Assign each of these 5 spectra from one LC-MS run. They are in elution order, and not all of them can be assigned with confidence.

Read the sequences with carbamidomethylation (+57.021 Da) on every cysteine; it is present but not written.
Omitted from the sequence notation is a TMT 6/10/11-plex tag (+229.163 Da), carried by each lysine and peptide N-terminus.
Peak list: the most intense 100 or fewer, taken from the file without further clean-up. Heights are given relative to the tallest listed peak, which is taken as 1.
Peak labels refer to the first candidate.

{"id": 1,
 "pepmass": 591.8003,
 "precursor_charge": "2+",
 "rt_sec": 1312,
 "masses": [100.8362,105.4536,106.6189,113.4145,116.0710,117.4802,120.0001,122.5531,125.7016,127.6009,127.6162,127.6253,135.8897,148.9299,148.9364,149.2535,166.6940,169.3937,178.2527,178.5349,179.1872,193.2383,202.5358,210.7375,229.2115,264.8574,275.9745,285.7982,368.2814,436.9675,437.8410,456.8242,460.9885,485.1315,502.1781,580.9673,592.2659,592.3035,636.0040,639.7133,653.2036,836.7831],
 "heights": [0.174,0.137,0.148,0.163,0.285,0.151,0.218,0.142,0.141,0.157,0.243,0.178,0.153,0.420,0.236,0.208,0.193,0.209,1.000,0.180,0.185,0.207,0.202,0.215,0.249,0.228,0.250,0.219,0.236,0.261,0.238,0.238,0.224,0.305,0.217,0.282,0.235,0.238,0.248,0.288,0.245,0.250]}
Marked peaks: none made
Possible sequences: not identified

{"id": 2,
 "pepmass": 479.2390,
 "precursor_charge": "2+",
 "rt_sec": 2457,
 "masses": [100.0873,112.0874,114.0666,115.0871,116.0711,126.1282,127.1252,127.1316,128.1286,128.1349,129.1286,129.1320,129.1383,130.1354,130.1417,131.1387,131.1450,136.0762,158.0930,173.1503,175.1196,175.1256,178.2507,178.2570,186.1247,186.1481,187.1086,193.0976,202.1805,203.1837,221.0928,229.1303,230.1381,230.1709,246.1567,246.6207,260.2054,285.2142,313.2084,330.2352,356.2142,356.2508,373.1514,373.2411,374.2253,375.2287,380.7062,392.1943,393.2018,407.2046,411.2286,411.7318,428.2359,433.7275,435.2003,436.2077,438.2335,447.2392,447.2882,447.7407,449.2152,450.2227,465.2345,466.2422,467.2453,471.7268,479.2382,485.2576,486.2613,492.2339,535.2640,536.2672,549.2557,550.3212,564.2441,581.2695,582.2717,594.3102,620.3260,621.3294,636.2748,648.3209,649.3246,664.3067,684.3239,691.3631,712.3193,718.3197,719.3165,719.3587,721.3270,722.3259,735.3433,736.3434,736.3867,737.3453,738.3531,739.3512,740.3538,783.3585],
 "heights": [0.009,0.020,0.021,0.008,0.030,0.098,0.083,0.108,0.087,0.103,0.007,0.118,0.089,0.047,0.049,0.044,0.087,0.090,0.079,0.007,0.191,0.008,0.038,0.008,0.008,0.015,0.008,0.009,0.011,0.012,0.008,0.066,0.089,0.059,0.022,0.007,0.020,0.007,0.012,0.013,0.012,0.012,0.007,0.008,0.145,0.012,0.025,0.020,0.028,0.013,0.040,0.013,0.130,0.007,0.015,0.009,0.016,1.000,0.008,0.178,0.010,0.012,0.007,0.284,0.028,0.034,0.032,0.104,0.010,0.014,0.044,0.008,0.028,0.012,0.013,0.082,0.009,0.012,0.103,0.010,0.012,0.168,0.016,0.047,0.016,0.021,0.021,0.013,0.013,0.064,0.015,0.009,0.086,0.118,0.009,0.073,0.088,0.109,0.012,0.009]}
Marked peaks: none made
Possible sequences: unidentified

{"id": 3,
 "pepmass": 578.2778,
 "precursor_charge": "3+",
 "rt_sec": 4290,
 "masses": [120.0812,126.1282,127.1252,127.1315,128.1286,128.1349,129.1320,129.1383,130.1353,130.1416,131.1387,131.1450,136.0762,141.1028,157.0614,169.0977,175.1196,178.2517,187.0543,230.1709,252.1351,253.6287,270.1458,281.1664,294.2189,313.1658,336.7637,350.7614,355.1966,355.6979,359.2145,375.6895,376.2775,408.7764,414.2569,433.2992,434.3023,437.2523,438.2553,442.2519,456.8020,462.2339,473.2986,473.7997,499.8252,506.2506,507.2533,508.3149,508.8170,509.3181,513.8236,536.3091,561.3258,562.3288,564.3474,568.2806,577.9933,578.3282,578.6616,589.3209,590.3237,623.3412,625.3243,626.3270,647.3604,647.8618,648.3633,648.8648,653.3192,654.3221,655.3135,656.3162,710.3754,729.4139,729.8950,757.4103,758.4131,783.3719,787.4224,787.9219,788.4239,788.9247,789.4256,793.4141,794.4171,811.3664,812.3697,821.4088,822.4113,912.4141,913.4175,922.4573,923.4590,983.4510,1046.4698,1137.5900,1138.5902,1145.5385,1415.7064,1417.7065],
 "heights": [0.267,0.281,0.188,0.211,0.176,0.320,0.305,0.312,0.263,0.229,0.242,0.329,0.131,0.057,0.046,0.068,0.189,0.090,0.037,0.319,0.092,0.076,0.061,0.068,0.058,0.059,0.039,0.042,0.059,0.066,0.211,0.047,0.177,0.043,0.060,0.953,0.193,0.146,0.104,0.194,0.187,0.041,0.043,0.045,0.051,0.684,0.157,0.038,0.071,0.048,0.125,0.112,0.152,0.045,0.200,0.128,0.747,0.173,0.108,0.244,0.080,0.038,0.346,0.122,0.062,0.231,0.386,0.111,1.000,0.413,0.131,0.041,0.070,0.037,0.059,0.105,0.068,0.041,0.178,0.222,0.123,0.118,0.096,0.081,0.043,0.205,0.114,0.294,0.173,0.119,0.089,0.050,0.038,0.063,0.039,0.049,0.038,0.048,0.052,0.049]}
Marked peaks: none made
Possible sequences: none found

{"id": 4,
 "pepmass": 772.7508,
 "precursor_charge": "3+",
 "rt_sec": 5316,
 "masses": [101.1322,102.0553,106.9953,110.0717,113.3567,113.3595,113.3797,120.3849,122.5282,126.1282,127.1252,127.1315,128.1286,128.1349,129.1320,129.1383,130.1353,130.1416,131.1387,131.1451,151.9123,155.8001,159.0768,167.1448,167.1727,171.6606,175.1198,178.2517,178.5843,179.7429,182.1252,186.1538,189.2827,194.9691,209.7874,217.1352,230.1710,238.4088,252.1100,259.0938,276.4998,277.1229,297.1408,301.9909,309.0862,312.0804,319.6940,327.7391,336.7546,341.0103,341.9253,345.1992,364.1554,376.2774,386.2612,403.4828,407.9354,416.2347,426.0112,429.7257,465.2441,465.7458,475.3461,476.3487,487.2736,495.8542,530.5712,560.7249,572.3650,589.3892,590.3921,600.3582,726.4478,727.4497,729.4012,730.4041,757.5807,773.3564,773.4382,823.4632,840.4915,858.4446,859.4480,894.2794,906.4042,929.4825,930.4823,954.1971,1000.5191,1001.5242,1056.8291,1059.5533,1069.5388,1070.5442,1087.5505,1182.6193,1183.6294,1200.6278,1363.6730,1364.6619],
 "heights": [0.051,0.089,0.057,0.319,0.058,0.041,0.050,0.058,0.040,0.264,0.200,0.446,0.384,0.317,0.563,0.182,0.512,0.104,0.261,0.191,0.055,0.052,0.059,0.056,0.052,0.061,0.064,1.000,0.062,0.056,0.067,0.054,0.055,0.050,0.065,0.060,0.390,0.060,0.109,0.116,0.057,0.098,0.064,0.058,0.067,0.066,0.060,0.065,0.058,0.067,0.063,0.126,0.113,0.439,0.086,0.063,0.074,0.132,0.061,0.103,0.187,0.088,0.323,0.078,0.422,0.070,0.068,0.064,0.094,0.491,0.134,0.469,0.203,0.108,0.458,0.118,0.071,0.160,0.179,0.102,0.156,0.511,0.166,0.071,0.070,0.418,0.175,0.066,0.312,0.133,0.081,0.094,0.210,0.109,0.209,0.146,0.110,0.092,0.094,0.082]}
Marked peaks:
376.2774 → y1 +K
475.3461 → y2 +V
589.3892 → y3 +N
726.4478 → y4 +H
840.4915 → y5 +N
345.1992 → b1 +D
416.2347 → b2 +A
1363.6730 → b11
572.3650 → y3-NH3
823.4632 → y5-NH3
102.0553 → imm. E
110.0717 → imm. H
230.1710 → cleaved tag
126.1282 → tag reporter
127.1252 → tag reporter
127.1315 → tag reporter
128.1286 → tag reporter
128.1349 → tag reporter
129.1320 → tag reporter
129.1383 → tag reporter
130.1353 → tag reporter
130.1416 → tag reporter
131.1387 → tag reporter
131.1451 → tag reporter
476.3487 → y2 isotope
590.3921 → y3 isotope
727.4497 → y4 isotope
Possible sequences:
1. DASIEEAASLM[Oxidation]INHNVK, 90%
Explained intensity: 42%

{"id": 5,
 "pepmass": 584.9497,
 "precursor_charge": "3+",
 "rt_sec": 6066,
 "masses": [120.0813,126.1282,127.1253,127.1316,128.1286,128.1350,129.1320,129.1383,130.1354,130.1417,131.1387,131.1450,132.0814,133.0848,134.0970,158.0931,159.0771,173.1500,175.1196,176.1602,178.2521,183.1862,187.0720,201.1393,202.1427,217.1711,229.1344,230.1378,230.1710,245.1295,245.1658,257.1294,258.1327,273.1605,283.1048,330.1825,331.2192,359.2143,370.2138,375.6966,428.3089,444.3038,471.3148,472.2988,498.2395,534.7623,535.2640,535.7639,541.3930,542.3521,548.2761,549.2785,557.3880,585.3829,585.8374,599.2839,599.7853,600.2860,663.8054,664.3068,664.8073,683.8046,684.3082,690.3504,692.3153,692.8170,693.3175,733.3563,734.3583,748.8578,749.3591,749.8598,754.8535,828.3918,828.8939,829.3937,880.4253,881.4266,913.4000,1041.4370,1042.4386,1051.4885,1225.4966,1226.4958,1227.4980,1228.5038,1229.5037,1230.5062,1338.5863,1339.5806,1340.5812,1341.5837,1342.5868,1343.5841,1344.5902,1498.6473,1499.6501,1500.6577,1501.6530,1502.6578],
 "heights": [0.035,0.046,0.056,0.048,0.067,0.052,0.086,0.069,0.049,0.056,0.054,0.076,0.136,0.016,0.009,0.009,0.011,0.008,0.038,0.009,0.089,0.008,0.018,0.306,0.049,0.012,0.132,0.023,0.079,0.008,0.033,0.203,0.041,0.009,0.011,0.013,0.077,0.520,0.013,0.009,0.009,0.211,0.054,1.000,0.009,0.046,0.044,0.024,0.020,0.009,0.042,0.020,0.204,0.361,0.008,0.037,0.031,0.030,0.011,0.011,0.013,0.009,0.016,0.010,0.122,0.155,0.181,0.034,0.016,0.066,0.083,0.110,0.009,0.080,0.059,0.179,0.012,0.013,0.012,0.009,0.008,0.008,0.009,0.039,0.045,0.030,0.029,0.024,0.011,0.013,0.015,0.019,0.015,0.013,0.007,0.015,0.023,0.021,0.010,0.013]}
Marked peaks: none made
Possible sequences: no reliable match

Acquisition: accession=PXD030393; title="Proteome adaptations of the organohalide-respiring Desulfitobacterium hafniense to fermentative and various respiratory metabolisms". The sample was taken from Desulfitobacterium hafniense DCB-2. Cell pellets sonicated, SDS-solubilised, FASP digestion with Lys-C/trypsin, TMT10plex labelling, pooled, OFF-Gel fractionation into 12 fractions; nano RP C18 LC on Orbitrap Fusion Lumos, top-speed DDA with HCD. Experimental condition: strain: DCB-2; material: cells; extract: OFF-Gel peptide fraction; fraction: 03. Protein cleavage by trypsin. Recorded with HCD fragmentation (instrument: Orbitrap Fusion Lumos).